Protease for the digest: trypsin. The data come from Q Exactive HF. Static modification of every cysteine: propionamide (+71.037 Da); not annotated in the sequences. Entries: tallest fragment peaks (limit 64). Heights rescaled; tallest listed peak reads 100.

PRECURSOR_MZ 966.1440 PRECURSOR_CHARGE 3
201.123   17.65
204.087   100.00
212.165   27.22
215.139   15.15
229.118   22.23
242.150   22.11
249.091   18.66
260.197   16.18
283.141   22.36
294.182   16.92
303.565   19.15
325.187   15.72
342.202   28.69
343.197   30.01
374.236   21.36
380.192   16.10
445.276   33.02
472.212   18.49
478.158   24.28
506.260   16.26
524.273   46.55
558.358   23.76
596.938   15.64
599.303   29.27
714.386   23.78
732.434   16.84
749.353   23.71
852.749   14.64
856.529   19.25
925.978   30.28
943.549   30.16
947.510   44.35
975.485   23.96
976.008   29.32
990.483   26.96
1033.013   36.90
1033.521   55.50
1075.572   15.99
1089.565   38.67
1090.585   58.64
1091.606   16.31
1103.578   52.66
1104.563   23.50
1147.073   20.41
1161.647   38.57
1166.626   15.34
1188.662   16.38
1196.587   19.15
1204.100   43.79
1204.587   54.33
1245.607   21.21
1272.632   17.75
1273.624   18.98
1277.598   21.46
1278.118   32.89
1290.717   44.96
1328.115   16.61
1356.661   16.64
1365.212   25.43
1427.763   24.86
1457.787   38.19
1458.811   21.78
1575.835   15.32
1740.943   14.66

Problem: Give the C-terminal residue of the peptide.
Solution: K, that is, lysine.

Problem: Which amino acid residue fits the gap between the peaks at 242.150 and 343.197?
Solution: The separation is 101.047, consistent with threonine (T) at residue mass 101.048.

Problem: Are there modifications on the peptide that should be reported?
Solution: Yes. Modification list: oxidation on M5.

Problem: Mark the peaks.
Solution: 260.197 is y2, 374.236 is y3, 445.276 is y4, 558.358 is y5, 856.529 is y8, 943.549 is y9, 1161.647 is y11, 1290.717 is y12, 1427.763 is y13, 714.386 is y13^2, 925.978 is y16^2, 1033.013 is y18^2, 1089.565 is y19^2, 1147.073 is y20^2, 1204.100 is y21^2, 1277.598 is y22^2, 1328.115 is y23^2, 242.150 is b3, 343.197 is b4, 325.187 is b4-18, 478.158 is TM(+15.99)ND internal, 1033.521 is y18^2 isotope

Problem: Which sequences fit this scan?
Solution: AGLTM(+15.99)NDIDVFEFHEAFSGQILANLK [0.99]

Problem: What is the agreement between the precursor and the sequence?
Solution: Calculated m/z 966.1444 implies an error of -0.4 ppm.

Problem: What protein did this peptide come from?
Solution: Trifunctional enzyme subunit beta, mitochondrial (HADHB, O46629), residues 367 to 392.

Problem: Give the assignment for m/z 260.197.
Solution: Assignment for m/z 260.197: y2, i.e. the last 2 residues (LK), charge 1+.

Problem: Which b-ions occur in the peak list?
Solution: b3 and b4.